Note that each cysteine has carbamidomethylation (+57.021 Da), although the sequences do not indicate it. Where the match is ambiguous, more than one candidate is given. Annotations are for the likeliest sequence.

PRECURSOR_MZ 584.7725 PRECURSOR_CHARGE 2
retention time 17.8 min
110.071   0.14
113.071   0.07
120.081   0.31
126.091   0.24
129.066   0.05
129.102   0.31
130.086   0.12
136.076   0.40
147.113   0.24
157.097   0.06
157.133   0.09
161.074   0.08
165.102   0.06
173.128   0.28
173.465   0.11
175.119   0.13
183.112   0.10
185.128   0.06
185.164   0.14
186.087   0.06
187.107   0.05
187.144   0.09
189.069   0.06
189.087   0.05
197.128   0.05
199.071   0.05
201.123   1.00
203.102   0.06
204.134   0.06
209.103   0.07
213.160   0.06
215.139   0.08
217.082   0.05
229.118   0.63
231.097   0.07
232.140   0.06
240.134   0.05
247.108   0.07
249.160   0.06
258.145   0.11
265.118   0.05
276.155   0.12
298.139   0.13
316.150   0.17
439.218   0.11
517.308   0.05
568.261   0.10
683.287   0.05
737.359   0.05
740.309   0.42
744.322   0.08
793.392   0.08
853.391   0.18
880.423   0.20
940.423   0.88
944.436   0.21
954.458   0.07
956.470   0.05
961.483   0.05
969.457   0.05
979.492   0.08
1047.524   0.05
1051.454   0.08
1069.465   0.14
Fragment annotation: 147.113: y1; 276.155: y2; 439.218: y3; 568.261: y4; 683.287: y5; 740.309: y6; 853.391: y7; 940.423: y8; 1069.465: y9; 229.118: b2; 316.150: b3; 129.102: y1-H2O; 130.086: y1-NH3; 258.145: y2-H2O; 1051.454: y9-H2O; 298.139: b3-H2O; 201.123: a2; 189.087: internal-ES-CO; 199.071: internal-ES-H2O; 217.082: internal-ES; 136.076: immonium Y
First choice: VESLGDEYEK, 99%
Modifications: none
Elemental formula: C50H77N11O21
Mass error: +0.8 ppm
Share of listed intensity explained: 57%
Bonds covered: 9 of 9

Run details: Proteins were digested with trypsin. Acquired on Orbitrap Fusion with HCD.